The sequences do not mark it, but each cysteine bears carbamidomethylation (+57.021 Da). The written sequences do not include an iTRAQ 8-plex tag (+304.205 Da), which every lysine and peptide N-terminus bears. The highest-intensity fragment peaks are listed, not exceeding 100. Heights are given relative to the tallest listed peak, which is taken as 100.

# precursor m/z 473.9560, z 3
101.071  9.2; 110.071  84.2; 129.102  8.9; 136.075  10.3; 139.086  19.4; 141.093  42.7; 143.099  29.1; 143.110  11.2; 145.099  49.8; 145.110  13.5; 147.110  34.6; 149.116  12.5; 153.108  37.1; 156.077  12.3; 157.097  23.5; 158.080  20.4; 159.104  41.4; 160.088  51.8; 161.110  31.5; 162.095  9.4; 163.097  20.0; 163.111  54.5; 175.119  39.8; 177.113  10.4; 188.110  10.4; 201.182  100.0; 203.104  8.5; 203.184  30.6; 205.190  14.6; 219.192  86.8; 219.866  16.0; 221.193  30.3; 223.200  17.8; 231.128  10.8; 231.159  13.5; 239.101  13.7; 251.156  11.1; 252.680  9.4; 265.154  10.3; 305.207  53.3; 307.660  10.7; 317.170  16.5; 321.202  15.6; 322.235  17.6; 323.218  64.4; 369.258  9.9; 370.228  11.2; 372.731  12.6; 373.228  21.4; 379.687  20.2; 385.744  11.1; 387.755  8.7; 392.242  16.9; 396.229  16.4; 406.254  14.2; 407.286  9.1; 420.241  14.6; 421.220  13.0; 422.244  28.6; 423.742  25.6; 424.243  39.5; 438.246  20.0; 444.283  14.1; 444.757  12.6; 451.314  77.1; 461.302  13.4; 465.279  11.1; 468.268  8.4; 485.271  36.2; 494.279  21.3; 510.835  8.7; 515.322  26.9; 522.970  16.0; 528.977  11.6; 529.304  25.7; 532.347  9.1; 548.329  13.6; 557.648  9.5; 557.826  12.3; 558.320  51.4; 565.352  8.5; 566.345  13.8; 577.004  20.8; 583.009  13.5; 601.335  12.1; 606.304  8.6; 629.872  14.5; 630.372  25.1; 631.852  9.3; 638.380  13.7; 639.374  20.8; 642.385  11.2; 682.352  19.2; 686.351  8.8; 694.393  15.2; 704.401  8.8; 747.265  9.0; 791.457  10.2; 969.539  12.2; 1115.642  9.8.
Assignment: RAPPGADK (high)
Modified residues: only the fixed ones
Formula: C48[13C]14H106N18[15N]2O17
Calculated mass: 1418.8455 Da
Precursor error: +0.5 ppm
Cleavages seen: 7 of 7
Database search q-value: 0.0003
Annotation: 231.159: b(1)^2+, 392.242: b(5)^2+, 396.229: y(5)^2+, 444.757: y(6)^2+, 451.314: y(1), 461.302: b(1), 468.268: p-NH3^3+, 485.271: b(7)^2+, 515.322: b(2)-NH3, 532.347: b(2), 548.329: y(2)-H2O, 566.345: y(2), 694.393: y(4), 791.457: y(5), 969.539: b(7)

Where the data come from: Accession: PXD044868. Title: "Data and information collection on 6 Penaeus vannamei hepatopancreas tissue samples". The origin of the sample is Penaeus vannamei. Sample conditions: material: hepatopancreas; treatment: white spot syndrome virus infection; time: 12 h post infection. Proteins were digested with trypsin. Mass spectrometer used: Q Exactive HF.